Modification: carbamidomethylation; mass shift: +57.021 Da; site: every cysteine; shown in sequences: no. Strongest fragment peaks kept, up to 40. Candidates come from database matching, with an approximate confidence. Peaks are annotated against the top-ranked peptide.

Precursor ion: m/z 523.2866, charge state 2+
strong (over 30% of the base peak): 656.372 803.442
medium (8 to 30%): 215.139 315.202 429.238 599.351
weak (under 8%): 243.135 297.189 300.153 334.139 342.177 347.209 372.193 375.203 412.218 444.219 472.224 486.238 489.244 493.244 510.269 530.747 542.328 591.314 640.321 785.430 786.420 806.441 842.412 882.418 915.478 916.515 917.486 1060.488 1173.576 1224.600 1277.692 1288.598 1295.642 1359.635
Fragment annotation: {"a2": 215.139, "b2": 243.135, "y3-H2O": 297.189, "y3": 315.202, "internal GGLN": 342.177, "b3-H2O": 372.193, "internal IFGG": 375.203, "y4-NH3": 412.218, "y4": 429.238, "b5-H2O": 486.238, "y5": 542.328, "y6": 599.351, "y7": 656.372, "y8-NH3": 786.420, "y8": 803.442, "y9": 916.515}
Proposed sequence: EIFGGLNPAK - secure, 99%
Modified residues: none | Calculated mass: 1044.5604 Da | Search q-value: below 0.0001 | Protein: GTP cyclohydrolase 1 (folE, A5FHM7) | Protein positions: 74-83 | Residues whose order the peaks leave open: P8-K10

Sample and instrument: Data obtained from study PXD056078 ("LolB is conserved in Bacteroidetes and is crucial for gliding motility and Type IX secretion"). The specimen is from Flavobacterium johnsoniae. The digest was prepared with trypsin. Run on timsTOF Pro.